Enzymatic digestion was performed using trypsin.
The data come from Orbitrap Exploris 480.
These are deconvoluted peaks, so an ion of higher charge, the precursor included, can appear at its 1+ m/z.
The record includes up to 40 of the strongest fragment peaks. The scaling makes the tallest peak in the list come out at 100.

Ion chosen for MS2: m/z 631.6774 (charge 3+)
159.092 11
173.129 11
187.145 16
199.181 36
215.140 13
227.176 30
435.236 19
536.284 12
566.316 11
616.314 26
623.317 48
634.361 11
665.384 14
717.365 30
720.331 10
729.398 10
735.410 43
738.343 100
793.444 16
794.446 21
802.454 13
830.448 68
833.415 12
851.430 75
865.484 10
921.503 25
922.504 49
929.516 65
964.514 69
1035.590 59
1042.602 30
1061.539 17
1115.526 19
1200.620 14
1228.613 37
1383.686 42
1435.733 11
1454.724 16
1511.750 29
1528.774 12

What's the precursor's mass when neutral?
Mass (neutral) 1892.010 Da, computed as (m/z − 1.00728) × 3.

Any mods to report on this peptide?
Affirmative: deamidation on N5 and carbamidomethylation on C6.

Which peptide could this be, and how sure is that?
#1 TLVKN(deam)C(cam)IVLIDSTPYR (confidence 0.95)

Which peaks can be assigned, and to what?
187.145 a_2, 199.181 internal-LI-CO, 215.140 b_2, 227.176 internal-LI, 435.236 y_3, 536.284 y_4, 623.317 y_5, 717.365 b_6, 720.331 y_6-H2O, 738.343 y_6, 802.454 a_7, 830.448 b_7, 833.415 y_7-H2O, 851.430 y_7, 929.516 b_8, 964.514 y_8, 1042.602 b_9

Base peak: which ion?
The peak at m/z 738.343 is y_6: the last 6 residues (DSTPYR), charge 1+.